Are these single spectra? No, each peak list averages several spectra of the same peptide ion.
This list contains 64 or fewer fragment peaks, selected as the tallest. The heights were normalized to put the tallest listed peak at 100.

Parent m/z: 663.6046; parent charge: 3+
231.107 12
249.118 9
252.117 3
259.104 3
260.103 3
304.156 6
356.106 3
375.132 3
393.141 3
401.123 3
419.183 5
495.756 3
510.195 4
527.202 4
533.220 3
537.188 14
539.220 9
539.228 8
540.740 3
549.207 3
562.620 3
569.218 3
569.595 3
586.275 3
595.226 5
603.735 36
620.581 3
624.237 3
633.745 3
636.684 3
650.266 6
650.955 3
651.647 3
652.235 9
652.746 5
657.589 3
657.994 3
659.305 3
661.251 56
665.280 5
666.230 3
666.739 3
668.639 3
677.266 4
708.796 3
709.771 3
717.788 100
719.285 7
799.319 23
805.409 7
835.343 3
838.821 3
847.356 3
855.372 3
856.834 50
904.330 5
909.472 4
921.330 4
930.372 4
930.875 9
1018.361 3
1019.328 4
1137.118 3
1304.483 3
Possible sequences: {"EFDYLDEREDEEDER": "firm"}
Formula: C82H117N21O37; Intensity explained: 72%; Order taken from the database: E9-D10, E14-R15
Peaks accounted for: 717.788: y11^2+ | 661.251: y10^2+ | 856.834: y13^2+ | 603.735: y9^2+ | 799.319: y12^2+ | 537.188: b4-H2O | 652.235: y10-H2O^2+ | 249.118: a2 | 930.875: y14^2+ 13C | 539.228: y8^2+ | 304.156: y2 | 650.266: b5-H2O | 652.746: y10-NH3^2+ | 419.183: y3 | 595.226: y9-NH3^2+ | 930.372: y14^2+ | 677.266: y5 | 921.330: y7 | 708.796: y11-H2O^2+ | 1304.483: y10-NH3 | 620.581: y14^3+ | 657.589: p-H2O^3+ | 259.104: b2-H2O | 533.220: y12^3+

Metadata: Organism(s): Zea mays. Fragmented by CID.